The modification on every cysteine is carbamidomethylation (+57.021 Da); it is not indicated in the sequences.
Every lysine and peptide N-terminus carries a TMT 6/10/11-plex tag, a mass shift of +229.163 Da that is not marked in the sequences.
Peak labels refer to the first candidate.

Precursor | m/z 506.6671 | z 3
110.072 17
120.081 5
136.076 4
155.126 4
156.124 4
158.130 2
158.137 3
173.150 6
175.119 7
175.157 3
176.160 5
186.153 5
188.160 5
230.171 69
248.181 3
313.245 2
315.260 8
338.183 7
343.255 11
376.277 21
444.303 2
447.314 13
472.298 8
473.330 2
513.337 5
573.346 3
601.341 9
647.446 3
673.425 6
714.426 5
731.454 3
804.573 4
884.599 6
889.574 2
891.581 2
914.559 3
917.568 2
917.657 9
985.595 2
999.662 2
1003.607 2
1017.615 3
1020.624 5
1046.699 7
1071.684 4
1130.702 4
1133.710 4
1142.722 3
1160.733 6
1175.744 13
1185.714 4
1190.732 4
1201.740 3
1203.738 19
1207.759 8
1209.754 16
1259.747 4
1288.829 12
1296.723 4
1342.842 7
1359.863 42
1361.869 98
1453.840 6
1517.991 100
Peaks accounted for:
376.277 y1 +K
447.314 y2 +A
804.573 y3 +K
917.657 y4 +L
1046.699 y5 +E
1175.744 y6 +E
343.255 b1 +I
472.298 b2 +E
601.341 b3 +E
714.426 b4 +L
1071.684 b5 +K
1142.722 b6 +A
315.260 a1
444.303 a2
573.346 a3
1517.991 precursor
230.171 whole tag
Candidate: IEELKAK (probable) / LEELKAK (unlikely)
These differ only by I and L, which have the same mass.
PTMs: only the fixed ones; Calculated mass: 1516.9797 Da; Matched intensity: 44%; Neutral mass: 1516.979 Da

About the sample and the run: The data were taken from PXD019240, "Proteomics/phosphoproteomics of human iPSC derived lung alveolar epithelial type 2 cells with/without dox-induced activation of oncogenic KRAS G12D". The sample was taken from Homo sapiens. Sample details: strain: iPSC line with NKX2-1 GFP and SFTPC tdTomato reporters; material: iPSC-derived alveolar epithelial type 2 cells; genotype: doxycycline-inducible KRAS G12D in AAVS1; extract: whole proteome; tmt mix: doxycycline vs vehicle. Digestion enzyme: trypsin. These spectra were measured on Q Exactive HF-X. Peaks come from MaxQuant's processed lists, in which most multiply charged fragments are given as 1+.